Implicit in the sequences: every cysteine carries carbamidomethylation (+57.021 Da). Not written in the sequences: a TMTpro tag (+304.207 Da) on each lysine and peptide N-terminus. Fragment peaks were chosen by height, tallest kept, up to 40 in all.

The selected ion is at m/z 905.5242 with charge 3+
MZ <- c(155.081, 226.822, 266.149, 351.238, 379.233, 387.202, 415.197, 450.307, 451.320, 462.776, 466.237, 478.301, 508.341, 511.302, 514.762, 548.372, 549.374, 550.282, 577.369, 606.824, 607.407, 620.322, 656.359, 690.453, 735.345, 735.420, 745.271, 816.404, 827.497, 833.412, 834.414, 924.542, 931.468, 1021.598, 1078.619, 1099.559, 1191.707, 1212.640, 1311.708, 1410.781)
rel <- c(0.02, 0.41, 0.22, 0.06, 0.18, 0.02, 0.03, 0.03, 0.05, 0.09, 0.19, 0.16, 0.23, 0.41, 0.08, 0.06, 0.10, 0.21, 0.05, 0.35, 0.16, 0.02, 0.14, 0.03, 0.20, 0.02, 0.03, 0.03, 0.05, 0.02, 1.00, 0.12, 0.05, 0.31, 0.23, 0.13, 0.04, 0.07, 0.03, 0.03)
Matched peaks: y1 at 451.320, y2 at 508.341, y3 at 607.407, y5 at 827.497, y6 at 924.542, y6^2+ at 462.776, y7 at 1021.598, y7^2+ at 511.302, y8 at 1078.619, y9 at 1191.707, b3 at 620.322, b4 at 735.345, b5 at 834.414, b6 at 931.468, b8 at 1099.559, b9 at 1212.640, b10 at 1311.708, b11 at 1410.781, b5-18 at 816.404, internal-GP at 155.081, internal-PPA at 266.149, internal-PPAI at 379.233, internal-PPGY at 415.197, internal-PPAIV at 478.301, internal-PPAIVV at 577.369
Rank 1: EADDVPPAIVVLIGPPGYVGK
Confidence: 0.99
Formula: C114[13C]14H206N24[15N]4O35; Error: -1.6 ppm; Explained intensity: 69%; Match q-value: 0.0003; Protein: diguanylate cyclase (Bd0742, Q6MPU8); Neutral mass: 2713.551 Da; Order taken from the database: E1-D3, P7-A8, G17-Y18

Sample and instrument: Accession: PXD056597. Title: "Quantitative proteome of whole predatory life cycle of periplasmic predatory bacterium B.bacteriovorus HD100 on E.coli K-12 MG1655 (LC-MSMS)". Taxonomy: Bdellovibrio bacteriovorus HD100. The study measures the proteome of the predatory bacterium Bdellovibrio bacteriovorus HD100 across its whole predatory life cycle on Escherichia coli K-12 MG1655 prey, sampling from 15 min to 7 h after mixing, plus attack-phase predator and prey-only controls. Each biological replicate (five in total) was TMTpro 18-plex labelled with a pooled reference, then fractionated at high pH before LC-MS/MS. The proteins were cleaved with trypsin. The data come from Orbitrap Fusion Lumos.